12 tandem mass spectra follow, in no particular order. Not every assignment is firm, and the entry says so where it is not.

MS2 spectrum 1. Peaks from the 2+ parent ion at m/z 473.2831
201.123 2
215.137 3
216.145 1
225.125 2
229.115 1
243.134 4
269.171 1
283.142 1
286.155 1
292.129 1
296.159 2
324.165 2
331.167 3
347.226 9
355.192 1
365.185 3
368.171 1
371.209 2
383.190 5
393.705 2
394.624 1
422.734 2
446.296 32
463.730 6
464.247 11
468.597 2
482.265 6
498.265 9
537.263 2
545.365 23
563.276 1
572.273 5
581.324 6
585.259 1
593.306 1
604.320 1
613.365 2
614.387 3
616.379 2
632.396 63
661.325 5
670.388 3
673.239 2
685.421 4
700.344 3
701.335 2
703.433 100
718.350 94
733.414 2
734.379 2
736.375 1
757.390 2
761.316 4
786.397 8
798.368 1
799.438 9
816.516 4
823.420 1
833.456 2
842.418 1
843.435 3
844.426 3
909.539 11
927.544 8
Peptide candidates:
1. EIASVVK[+72.0211]K: 70%
Peaks accounted for: 215.137: a2, 225.125: b2-H2O, 243.134: b2, 296.159: b3-H2O, 347.226: y2, 383.190: b4-H2O, 446.296: y3, 545.365: y4, 581.324: b6-H2O, 614.387: y5-H2O, 632.396: y5, 685.421: y6-H2O, 703.433: y6, 816.516: y7

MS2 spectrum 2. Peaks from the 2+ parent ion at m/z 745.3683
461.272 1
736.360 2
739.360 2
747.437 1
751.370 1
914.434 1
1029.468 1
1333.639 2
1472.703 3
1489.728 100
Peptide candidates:
1. GVNHEK[+86.0368]YDNSLK: 40%
Peaks accounted for: 461.272: y4, 736.360: precursor-H2O^2+, 739.360: y6, 751.370: b6, 914.434: b7, 1029.468: b8, 1333.639: y10, 1489.728: precursor

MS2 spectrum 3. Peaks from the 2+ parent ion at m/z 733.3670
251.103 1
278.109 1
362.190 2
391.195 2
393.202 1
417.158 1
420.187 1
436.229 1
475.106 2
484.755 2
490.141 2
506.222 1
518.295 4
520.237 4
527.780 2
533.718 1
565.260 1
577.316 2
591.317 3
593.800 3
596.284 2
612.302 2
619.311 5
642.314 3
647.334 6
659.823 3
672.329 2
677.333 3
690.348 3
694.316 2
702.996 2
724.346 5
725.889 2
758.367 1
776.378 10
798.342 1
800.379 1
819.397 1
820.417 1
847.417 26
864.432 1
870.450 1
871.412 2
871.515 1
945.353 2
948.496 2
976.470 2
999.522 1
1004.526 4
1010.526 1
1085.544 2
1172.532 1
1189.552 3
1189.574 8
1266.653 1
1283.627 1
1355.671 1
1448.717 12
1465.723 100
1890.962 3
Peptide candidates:
1. LYNEVAEEK[+86.0368]ER: 90%
Molecular formula: C63H100N16O24
Calculated monoisotopic mass: 1464.7096 Da
Share of listed intensity explained: 66%
Peaks accounted for: 391.195: b3, 506.222: internal YNEV, 518.295: y3, 520.237: b4, 591.317: a5, 619.311: b5, 647.334: y4, 672.329: b6-H2O, 690.348: b6, 758.367: y5-H2O, 776.378: y5, 819.397: b7, 847.417: y6, 1172.532: y9-NH3, 1189.574: y9, 1465.723: precursor

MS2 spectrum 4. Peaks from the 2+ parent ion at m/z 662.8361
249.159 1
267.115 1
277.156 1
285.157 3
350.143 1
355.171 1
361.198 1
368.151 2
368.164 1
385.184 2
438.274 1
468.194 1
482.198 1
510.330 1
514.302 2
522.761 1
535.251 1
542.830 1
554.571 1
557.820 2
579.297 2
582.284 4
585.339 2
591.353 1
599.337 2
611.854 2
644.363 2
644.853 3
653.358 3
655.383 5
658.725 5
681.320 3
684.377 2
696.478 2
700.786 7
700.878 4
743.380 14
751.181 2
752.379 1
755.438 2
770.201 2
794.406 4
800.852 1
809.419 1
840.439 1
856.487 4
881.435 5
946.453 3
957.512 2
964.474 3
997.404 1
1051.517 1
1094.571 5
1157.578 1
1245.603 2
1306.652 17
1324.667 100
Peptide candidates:
1. ETHK[+86.0368]PLGDWR: 40%
Peaks accounted for: 350.143: b3-H2O, 361.198: y2, 368.151: b3, 582.284: b4, 743.380: y6, 946.453: b8-H2O, 957.512: y7, 964.474: b8, 1094.571: y8, 1324.667: precursor

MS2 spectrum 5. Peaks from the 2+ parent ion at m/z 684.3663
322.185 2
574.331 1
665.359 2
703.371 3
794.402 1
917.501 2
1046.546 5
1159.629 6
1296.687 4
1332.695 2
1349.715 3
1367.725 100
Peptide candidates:
1. AHLEK[+86.0368]ESIAQR: 90%
Molecular formula: C58H98N18O20
Calculated monoisotopic mass: 1366.7205 Da
Share of listed intensity explained: 96%
Peaks accounted for: 322.185: b3, 574.331: y5, 665.359: b5, 703.371: y6, 794.402: b6, 917.501: y7, 1046.546: y8, 1159.629: y9, 1296.687: y10, 1367.725: precursor

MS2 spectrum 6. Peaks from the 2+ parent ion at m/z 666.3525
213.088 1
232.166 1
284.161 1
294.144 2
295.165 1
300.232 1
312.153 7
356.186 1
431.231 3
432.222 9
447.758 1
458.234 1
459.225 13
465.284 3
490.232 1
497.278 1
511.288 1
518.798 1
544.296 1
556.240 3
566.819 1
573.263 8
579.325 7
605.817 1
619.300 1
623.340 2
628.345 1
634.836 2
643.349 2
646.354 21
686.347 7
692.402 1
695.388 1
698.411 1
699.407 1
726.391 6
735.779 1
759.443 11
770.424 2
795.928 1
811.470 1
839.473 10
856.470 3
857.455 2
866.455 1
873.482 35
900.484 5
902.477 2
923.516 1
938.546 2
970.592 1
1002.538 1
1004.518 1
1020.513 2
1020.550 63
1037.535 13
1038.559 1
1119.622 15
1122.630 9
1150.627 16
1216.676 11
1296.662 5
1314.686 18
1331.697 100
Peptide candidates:
1. DPVFNLK[+86.0368]HLY: 90%
Molecular formula: C64H94N14O17
Calculated monoisotopic mass: 1330.6921 Da
Share of listed intensity explained: 82%
Peaks accounted for: 213.088: b2, 284.161: a3, 294.144: b3-H2O, 295.165: y2, 312.153: b3, 431.231: a4, 432.222: y3, 459.225: b4, 465.284: internal LK[+86.0368]H, 556.240: b5-NH3, 566.819: b9-H2O^2+, 573.263: b5, 579.325: internal NLK[+86.0368]H, 628.345: y4-H2O, 646.354: y4, 686.347: b6, 759.443: y5, 856.470: y6-NH3, 873.482: y6, 900.484: b7, 1020.513: b8-NH3, 1020.550: y7, 1037.535: b8, 1119.622: y8, 1122.630: a9, 1150.627: b9, 1216.676: y9, 1331.697: precursor

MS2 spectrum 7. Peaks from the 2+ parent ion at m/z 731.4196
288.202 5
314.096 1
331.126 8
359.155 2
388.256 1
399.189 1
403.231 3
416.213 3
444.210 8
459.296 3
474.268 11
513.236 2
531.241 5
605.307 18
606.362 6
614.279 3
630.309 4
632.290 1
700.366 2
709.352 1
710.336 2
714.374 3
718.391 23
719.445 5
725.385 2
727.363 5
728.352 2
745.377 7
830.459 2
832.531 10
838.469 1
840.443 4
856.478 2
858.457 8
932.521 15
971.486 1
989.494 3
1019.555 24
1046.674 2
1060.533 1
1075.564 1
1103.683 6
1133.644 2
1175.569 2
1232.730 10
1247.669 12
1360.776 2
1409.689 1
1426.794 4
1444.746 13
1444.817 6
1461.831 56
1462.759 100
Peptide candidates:
1. TQEGK[+86.0368]LLFAQLK: 40%
Peaks accounted for: 359.155: b3, 388.256: y3, 459.296: y4, 606.362: y5, 630.309: b5, 719.445: y6, 725.385: b6-H2O, 832.531: y7, 838.469: b7-H2O, 856.478: b7, 1103.683: y9, 1232.730: y10, 1360.776: y11, 1461.831: precursor

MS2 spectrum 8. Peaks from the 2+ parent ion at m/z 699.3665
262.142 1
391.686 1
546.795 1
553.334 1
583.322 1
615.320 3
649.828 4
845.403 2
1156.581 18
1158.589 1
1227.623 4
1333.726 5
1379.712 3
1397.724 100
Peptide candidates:
1. VAAPK[+86.0368]HWM[+15.9949]LDK: 85%
Molecular formula: C64H100N16O17S
Calculated monoisotopic mass: 1396.7173 Da
Share of listed intensity explained: 89%
Peaks accounted for: 262.142: y2, 553.334: b5, 649.828: y10^2+, 845.403: y6, 1156.581: y8, 1227.623: y9, 1397.724: precursor

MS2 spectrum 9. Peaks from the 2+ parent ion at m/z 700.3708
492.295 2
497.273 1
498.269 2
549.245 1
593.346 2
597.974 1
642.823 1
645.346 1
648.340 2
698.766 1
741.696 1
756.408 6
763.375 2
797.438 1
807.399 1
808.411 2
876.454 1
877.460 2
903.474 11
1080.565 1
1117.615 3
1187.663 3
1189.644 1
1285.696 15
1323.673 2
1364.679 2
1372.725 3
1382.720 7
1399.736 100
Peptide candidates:
1. NPAK[+86.0368]FYTLFGR: 90%
Molecular formula: C67H98N16O17
Calculated monoisotopic mass: 1398.7296 Da
Share of listed intensity explained: 80%
Peaks accounted for: 492.295: y4, 497.273: b4, 593.346: y5, 756.408: y6, 807.399: b6, 903.474: y7, 1117.615: y8, 1285.696: y10, 1399.736: precursor

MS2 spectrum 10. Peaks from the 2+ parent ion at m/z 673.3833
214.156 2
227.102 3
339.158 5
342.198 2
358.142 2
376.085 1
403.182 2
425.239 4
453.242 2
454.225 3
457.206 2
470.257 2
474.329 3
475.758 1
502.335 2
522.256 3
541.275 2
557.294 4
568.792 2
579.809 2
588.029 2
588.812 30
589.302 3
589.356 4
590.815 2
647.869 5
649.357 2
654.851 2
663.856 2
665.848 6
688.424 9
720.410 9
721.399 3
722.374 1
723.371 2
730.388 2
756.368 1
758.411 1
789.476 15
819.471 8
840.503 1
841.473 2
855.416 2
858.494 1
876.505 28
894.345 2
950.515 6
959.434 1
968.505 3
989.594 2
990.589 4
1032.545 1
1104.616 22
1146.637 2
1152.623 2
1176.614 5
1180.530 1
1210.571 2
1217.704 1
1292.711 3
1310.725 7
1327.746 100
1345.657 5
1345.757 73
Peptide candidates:
1. QIDLSTVDLK[+86.0368]K: 70%
2. QIDLSTVDLKK[+86.0368]: 20%
Peaks accounted for for the first candidate: 214.156: a2, 403.182: internal STVD, 470.257: b4, 474.329: y3, 557.294: b5, 589.356: y4, 688.424: y5, 789.476: y6, 855.416: b8-NH3, 858.494: y7-H2O, 876.505: y7, 989.594: y8, 1104.616: y9, 1217.704: y10, 1345.757: precursor

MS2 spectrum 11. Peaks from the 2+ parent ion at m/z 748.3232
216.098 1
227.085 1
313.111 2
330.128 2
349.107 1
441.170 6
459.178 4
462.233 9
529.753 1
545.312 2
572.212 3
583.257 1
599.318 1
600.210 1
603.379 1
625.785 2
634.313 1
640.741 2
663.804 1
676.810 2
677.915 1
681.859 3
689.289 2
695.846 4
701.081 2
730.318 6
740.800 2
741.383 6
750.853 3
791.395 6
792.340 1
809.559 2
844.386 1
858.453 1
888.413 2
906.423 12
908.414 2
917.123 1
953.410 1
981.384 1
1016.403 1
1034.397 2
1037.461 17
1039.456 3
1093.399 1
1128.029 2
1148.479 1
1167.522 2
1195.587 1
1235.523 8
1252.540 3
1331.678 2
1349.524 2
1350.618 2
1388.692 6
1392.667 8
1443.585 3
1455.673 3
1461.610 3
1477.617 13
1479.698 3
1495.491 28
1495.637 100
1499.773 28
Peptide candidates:
1. ENSQMDDK[+86.0368]WEK: 90%
Molecular formula: C62H94N16O25S
Calculated monoisotopic mass: 1494.6297 Da
Share of listed intensity explained: 52%
Peaks accounted for: 216.098: a2, 313.111: b3-H2O, 441.170: b4-H2O, 459.178: b4, 462.233: y3, 572.212: b5-H2O, 583.257: y8^2+, 791.395: y5, 888.413: y6-H2O, 906.423: y6, 1016.403: b8-H2O, 1034.397: b8, 1037.461: y7, 1148.479: y8-NH3, 1235.523: y9-NH3, 1252.540: y9, 1349.524: b10, 1495.637: precursor

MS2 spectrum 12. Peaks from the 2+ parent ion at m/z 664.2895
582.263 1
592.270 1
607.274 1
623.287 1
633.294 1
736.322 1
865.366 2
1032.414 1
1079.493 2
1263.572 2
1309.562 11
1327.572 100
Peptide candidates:
1. M[+15.9949]TK[+86.0368]EEEEAMK: 40%
Peaks accounted for: 582.263: y9-NH3^2+, 592.270: b4, 607.274: y5, 736.322: y6, 865.366: y7, 1032.414: b8-H2O, 1079.493: y8

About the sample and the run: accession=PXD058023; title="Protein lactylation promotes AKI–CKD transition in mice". The sample was sourced from Mus musculus. Protease used: trypsin. Instrument used: timsTOF Pro. Charge deconvolution was applied to those fragments whose charge was readable.